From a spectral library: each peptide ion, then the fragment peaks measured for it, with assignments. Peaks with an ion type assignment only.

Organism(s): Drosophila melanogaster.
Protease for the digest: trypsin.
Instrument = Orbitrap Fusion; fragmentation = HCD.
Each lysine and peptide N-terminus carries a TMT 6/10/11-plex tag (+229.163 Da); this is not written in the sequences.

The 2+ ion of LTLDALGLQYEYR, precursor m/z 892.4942
136.076 (20%) (imm(Y))
158.092 (9%) (y1-NH3)
175.119 (27%) (y1)
230.170 (100%) (intact tag)
315.259 (34%) (a1)
321.155 (14%) (y2-NH3)
338.182 (46%) (y2)
343.254 (43%) (b1)
444.301 (27%) (b2)
557.386 (10%) (b3)
672.413 (63%) (b4)
743.450 (32%) (b5)
856.534 (17%) (b6)
913.555 (35%) (b7)
928.452 (13%) (y7)
1026.641 (9%) (b8)
1027.643 (10%) (b8 13C)
1112.573 (51%) (y9)
1113.575 (58%) (y9 13C)
1227.600 (10%) (y10)
1228.603 (14%) (y10 13C)
1441.731 (13%) (y12)
Confidence: very strong, 99%